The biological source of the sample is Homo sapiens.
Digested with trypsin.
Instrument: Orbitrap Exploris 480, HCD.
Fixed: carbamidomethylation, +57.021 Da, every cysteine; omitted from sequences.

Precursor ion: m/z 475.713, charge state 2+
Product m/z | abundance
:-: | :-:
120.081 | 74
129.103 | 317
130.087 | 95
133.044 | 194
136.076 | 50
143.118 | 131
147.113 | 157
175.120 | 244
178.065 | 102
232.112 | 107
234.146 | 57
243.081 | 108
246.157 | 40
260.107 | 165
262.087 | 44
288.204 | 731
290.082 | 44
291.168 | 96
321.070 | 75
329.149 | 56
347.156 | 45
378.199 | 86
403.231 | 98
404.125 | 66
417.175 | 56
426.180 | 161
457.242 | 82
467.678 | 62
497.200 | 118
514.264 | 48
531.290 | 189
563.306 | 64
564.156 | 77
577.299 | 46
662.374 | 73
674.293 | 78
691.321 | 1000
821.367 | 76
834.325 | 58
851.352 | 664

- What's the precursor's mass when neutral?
  Evaluating 2 × (m/z − 1.00728) gives 949.411 Da.

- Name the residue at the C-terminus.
  R, that is, arginine.

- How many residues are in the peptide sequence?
  7 residues.

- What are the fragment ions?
  175.12 → y1
288.20 → y2
403.23 → y3
531.29 → y4
691.32 → y5
851.35 → y6
426.18 → y6^2
260.11 → b2
514.26 → y4-NH3
674.29 → y5-NH3
834.33 → y6-NH3
417.18 → y6-H2O^2
232.11 → a2
321.07 → int(CC)
404.13 → int(CQD)
564.16 → int(CCQD)
133.04 → immonium C(cam)

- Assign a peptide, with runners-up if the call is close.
  1. VCCQDIR [firm]

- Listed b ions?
  b2.